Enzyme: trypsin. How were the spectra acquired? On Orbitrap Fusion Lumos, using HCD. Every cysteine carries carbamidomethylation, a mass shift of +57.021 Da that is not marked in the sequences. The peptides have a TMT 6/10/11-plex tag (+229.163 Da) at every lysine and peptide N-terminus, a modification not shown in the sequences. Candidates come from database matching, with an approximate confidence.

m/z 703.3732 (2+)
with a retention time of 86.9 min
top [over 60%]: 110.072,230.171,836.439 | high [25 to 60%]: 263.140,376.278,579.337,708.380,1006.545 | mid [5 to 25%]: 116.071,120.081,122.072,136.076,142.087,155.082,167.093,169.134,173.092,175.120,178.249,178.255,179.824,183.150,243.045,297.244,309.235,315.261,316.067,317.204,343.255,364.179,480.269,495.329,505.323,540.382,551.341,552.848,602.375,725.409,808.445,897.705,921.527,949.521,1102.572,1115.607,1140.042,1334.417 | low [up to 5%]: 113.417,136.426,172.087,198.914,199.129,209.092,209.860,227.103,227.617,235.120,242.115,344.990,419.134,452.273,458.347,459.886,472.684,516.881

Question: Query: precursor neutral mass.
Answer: A neutral mass of 1404.732 Da follows from (m/z − 1.00728) × 2.

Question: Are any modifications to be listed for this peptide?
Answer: No modifications to list.

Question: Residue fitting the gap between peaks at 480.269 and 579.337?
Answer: Subtraction gives 99.068, which matches the residue mass of valine (V) (99.068).

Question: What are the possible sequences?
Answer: SYVEQIGHPF, 0.99

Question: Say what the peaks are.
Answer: 110.072 is H immonium | 836.439 is b5 | 230.171 is whole tag | 708.380 is b4 | 1006.545 is b7 | 263.140 is y2 | 579.337 is b3 | 480.269 is b2 | 949.521 is b6 | 136.076 is Y immonium | 808.445 is a5 | 120.081 is F immonium | 317.204 is b1 | 921.527 is a6 | 551.341 is a3 | 452.273 is a2 | 235.120 is internal HP

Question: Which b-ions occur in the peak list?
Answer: b1, b2, b3, b4, b5, b6 and b7.